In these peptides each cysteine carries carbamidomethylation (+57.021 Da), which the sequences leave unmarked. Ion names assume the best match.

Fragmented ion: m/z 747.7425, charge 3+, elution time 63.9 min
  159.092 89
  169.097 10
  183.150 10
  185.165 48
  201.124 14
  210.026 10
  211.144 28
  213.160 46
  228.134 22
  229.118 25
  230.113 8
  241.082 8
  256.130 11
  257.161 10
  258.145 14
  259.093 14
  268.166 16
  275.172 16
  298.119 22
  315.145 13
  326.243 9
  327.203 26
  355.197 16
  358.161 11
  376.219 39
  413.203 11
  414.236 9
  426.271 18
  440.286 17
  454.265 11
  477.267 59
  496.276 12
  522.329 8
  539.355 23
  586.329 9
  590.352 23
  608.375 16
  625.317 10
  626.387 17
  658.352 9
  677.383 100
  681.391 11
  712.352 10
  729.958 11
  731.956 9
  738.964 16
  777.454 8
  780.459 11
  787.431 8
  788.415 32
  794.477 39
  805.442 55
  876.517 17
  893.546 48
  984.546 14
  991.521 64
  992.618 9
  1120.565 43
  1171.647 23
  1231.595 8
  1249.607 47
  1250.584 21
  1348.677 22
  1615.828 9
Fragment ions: 275.172 y_2 +QK | 376.219 y_3 +T | 477.267 y_4 +T | 590.352 y_5 +L | 677.383 y_6 +S | 805.442 y_7 +Q | 991.521 y_8 +W | 1120.565 y_9 +E | 1249.607 y_10 +E | 1348.677 y_11 +V | 1615.828 y_14 +PAV | 213.160 b_2 +IV | 326.243 b_3 +L | 440.286 b_4 +N | 539.355 b_5 +V | 626.387 b_6 +S | 794.477 b_8 +PA | 893.546 b_9 +V | 992.618 b_10 +V | 257.161 y_2-H2O | 258.145 y_2-NH3 | 787.431 y_7-H2O | 788.415 y_7-NH3 | 1231.595 y_10-H2O | 522.329 b_5-NH3 | 608.375 b_6-H2O | 777.454 b_8-NH3 | 876.517 b_9-NH3 | 185.165 a_2 | 169.097 int. PA | 201.124 int. SL | 228.134 int. LN | 229.118 int. VE | 230.113 int. TQ | 241.082 int. EE-H2O | 256.130 int. SPA | 259.093 int. EE | 268.166 int. PAV | 315.145 int. WQ | 327.203 int. VLN | 355.197 int. VSPA | 358.161 int. VEE | 414.236 int. LNVS | 426.271 int. VLNV | 496.276 int. PAVVE | 625.317 int. PAVVEE | 159.092 immonium W
Peptide call: IVLNVSPAVVEEWQSLTTQK, 99%
Modifications: none; Bond coverage: 16 of 19; Species: Synechocystis sp.; Neutral mass: 2240.206 Da; Order not shown by the fragments: I1-V2, P7-A8, Q19-K20

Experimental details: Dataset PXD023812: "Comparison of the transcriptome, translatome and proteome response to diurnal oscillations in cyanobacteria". Species sampled: Synechocystis sp. PCC 6803 substr. GT-I. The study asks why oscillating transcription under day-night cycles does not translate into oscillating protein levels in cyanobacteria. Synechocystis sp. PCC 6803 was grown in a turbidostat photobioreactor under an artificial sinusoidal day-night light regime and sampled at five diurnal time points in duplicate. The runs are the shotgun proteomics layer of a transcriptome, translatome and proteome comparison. Sample conditions: strain: PCC 6803 substrain GT-I; material: cells; medium: BG-11; setting: turbidostat photobioreactor, artificial day-night light regime, 7% CO2. Protease: trypsin. Instrument: Q Exactive HF; fragmentation: HCD.